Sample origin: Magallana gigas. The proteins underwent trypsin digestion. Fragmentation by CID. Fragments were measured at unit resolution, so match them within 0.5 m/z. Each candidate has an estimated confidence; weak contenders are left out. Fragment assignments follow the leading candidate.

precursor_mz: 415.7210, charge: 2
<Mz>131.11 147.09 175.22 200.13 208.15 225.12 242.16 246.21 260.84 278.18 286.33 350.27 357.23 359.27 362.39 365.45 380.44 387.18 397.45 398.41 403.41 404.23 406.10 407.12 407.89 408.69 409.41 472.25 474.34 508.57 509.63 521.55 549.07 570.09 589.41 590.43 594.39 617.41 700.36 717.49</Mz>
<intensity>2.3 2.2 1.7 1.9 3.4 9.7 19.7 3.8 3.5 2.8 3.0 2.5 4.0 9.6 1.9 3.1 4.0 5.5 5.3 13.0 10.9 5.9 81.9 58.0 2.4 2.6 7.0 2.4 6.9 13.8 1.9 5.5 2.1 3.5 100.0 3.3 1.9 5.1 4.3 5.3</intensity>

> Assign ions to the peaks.
175.22 (y1 +R) | 246.21 (y2 +A) | 359.27 (y3 +I) | 474.34 (y4 +D) | 589.41 (y5 +D) | 717.49 (y6 +Q) | 242.16 (b2 +LQ) | 357.23 (b3 +D) | 472.25 (b4 +D) | 700.36 (y6-NH3) | 225.12 (b2-NH3) | 590.43 (y5 13C)

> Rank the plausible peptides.
LQDDIAR
ID confidence: strong, 90%
Could also be: -

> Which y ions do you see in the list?
y1, y2, y3, y4, y5 and y6.

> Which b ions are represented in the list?
b2, b3 and b4.

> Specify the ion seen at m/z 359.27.
m/z: 359.27 | Ion: y3 | Description: the last 3 residues (IAR), charge 1+

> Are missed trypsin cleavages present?
No missed sites.